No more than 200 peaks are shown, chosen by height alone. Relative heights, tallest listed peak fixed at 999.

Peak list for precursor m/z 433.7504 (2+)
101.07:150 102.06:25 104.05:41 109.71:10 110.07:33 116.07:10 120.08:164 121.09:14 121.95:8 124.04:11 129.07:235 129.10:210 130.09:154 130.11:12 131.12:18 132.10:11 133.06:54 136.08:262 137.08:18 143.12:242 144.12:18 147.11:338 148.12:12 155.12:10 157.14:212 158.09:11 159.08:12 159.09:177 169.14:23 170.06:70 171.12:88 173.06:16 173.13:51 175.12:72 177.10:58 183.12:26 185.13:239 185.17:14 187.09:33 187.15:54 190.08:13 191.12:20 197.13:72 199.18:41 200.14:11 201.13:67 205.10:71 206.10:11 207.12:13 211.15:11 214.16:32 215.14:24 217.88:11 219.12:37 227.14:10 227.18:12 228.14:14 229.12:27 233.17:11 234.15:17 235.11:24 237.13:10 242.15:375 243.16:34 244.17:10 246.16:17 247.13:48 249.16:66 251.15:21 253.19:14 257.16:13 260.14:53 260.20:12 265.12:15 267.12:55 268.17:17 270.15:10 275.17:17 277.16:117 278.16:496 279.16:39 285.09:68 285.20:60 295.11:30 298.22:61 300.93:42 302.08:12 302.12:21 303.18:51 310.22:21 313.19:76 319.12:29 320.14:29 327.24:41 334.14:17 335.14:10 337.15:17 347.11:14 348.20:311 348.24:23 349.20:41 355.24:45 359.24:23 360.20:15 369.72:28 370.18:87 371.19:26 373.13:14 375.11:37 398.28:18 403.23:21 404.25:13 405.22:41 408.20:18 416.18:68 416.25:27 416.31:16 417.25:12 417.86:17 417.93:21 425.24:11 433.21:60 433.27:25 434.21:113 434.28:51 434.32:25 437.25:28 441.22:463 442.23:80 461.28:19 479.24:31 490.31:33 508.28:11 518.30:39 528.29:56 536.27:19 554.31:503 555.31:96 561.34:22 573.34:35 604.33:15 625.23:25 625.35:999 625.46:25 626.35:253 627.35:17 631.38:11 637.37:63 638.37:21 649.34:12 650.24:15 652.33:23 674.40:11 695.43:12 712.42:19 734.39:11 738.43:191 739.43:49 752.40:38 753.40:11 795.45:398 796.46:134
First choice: AGLALYMK (confident)
Chemical formula: C40H67N9O10S
Precursor error: +15.1 ppm
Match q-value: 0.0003
Observed mass: 865.486 Da
Fragment assignments: y1 147.11; y2 278.16; y3 441.22; y4 554.31; y5 625.35; y6 738.43; y6^2 369.72; y7 795.45; b2 129.07; b3 242.15; b4 313.19; y1-18 129.10; y1-17 130.09; y2-18 260.14; a2 101.07; a3 214.16; a4 285.20; p-17^2 425.24; int GL-28 143.12; int LA-28 157.14; int GL 171.12; int LA 185.13; int LY-28 249.16; int YM-28 267.12; int LY 277.16; int YM 295.11; int LAL 298.22; int ALY 348.20; int GLAL 355.24; int LYM 408.20; int LALY 461.28; int ALYM 479.24; imm M 104.05; imm Y 136.08; y1-18 M+1 130.11; imm Y M+1 137.08; int GL-28 M+1 144.12; y1 M+1 148.12; b3 M+1 243.16; y2 M+1 279.16; int ALY M+1 349.20; y3 M+1 442.23; y4 M+1 555.31; y5 M+1 626.35; y5 M+2 627.35; y6 M+1 739.43; y7 M+1 796.46

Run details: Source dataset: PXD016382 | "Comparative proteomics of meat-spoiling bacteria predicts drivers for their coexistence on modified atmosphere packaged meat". Conditions of this sample: material: bacterial cells; medium: meat simulation medium; time: exponential growth phase. The digest was prepared with trypsin. Acquisition details: instrument Q Exactive HF-X, fragmentation HCD.